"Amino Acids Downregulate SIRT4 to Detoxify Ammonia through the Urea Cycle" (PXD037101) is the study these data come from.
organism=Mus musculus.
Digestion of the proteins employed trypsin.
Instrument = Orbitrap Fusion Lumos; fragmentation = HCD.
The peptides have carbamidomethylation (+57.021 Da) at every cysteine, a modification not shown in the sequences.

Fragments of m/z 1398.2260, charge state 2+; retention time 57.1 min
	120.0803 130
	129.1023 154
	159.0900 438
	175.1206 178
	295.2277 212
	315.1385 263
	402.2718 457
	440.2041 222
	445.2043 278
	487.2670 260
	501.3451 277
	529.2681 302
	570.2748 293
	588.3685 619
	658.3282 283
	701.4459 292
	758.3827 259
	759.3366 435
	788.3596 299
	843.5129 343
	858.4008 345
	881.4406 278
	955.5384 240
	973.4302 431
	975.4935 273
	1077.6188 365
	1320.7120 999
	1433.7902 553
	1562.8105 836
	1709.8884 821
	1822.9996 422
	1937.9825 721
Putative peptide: AGWSLEDVDLFEINEAYAALSVAIAK (prob. 0.90)
PTMs: none | Monoisotopic mass: 2794.4065 Da | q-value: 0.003 | Species: Mus musculus | Precursor neutral mass: 2794.437 Da | Residues the ladder does not order: A1-D7, F11-E12, N14-E15, A16-A19, A23-K26
Assignments: 120.0803 imm F, 129.1023 y(1)-H2O, 159.0900 imm W, 402.2718 y(4), 501.3451 y(5), 588.3685 y(6), 701.4459 y(7), 759.3366 b(7), 858.4008 b(8), 973.4302 b(9), 1077.6188 y(11), 1320.7120 y(13), 1433.7902 y(14), 1709.8884 y(16), 1822.9996 y(17)